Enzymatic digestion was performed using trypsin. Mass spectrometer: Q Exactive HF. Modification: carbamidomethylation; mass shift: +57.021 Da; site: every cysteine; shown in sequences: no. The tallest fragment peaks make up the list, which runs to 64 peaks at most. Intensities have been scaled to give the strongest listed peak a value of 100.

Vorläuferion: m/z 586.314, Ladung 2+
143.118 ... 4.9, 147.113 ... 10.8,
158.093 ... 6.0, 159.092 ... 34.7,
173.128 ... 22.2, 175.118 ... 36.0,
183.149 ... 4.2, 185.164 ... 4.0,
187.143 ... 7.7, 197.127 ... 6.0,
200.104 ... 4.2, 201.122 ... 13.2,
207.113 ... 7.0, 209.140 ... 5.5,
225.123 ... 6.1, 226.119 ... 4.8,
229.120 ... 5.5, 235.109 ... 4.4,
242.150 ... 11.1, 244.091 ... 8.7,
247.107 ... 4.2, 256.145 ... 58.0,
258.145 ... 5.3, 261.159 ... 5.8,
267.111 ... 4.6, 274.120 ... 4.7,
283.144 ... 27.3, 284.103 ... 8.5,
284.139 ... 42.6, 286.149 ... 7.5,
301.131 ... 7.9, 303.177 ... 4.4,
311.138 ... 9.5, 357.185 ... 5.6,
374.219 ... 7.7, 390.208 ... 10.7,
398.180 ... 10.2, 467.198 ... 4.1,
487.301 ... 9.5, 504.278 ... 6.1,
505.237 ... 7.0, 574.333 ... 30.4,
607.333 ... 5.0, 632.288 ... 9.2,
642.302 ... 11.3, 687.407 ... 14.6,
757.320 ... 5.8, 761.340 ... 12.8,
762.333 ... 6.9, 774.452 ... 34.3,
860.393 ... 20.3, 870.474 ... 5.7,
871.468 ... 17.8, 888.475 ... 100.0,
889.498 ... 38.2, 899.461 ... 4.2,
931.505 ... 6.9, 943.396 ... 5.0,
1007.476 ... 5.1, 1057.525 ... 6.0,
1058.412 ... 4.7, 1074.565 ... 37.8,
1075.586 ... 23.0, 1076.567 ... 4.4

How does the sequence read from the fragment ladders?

The precursor's neutral mass is 1170.613 Da, given m/z 586.314 and charge 2+.

y series from the C-terminal end, starting value H2O + H+ (19.018):
y1 175.118: +156.100 = R
y2 303.177: +128.059 = Q
y3 374.219: +71.042 = A
y4 487.301: +113.082 = L/I
y5 574.333: +87.032 = S
y6 687.407: +113.074 = L/I
y7 774.452: +87.045 = S
y8 888.475: +114.023 = N
y9 1074.565: +186.090 = W
From: last y ion; to: whole peptide (MH+); difference: 97.06 = P

Here is the b series, read from the N-terminus and starting from a proton (1.007):
b2 284.139: +283.132 = a gap consistent with P + W
b3 398.180: +114.041 = N

Match = PWNSLSLAQR, mass (calc.) = 1170.615 Da. The mass differences alone cannot distinguish L from I.

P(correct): 99%
Peaks accounted for: {"y1-NH3": 158.093, "imm W": 159.092, "internal SL-CO": 173.128, "y1": 175.118, "internal AQ": 200.104, "internal SL": 201.122, "a2": 256.145, "b2": 284.139, "y2-NH3": 286.149, "internal WN": 301.131, "y2": 303.177, "y3-NH3": 357.185, "y3": 374.219, "b3": 398.180, "b4-H2O": 467.198, "y4": 487.301, "y5": 574.333, "y6": 687.407, "y7": 774.452, "y8-H2O": 870.474, "y8-NH3": 871.468, "y8": 888.475, "y9-NH3": 1057.525, "y9": 1074.565}